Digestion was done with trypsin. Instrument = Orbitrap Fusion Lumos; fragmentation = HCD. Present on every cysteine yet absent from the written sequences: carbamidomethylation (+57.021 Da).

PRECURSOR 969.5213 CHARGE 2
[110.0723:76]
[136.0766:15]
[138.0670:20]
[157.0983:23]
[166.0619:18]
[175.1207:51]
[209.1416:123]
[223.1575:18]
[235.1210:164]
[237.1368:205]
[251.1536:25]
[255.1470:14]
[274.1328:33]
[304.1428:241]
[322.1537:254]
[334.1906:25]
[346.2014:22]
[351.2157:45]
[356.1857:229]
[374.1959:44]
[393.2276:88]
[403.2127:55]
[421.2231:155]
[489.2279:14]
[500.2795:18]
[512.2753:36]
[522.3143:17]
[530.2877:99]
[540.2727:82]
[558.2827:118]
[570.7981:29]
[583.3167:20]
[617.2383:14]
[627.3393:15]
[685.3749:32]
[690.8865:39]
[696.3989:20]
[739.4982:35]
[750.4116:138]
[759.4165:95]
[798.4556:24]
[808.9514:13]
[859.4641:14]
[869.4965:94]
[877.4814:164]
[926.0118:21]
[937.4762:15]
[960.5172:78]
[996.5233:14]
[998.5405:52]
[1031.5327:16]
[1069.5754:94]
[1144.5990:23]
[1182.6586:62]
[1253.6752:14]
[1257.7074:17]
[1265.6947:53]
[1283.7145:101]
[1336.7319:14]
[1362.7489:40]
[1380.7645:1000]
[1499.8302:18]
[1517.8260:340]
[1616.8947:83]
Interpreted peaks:
175.1207	y1
685.3749	y5
798.4556	y6
869.4965	y7
998.5405	y8
1069.5754	y9
1182.6586	y10
1283.7145	y11
1380.7645	y12
690.8865	y12 2+
1517.8260	y13
759.4165	y13 2+
1616.8947	y14
808.9514	y14 2+
877.4814	y15 2+
926.0118	y16 2+
322.1537	b3
421.2231	b4
558.2827	b5
570.7981	b11 2+
1253.6752	b12
627.3393	b12 2+
583.3167	y10-NH3 2+
1265.6947	y11-H2O
1362.7489	y12-H2O
750.4116	y13-H2O 2+
304.1428	b3-H2O
403.2127	b4-H2O
540.2727	b5-H2O
157.0983	a2
393.2276	a4
530.2877	a5
960.5172	p-H2O 2+
209.1416	internal HV-CO
235.1210	internal PH
237.1368	internal HV
334.1906	internal PHV
374.1959	internal HVH
512.2753	internal PTLAE
110.0723	imm(H)
136.0766	imm(Y)
Proposed peptide: SPHVHPTLAEALYYAIR
How sure: 0.99
Mods: none; Chemical formula: C90H136N24O24; Calculated monoisotopic mass: 1937.0159 Da; Precursor error: +6.2 ppm; Matched intensity: 87%; Bonds covered: 13 of 16; Neutral mass: 1937.028 Da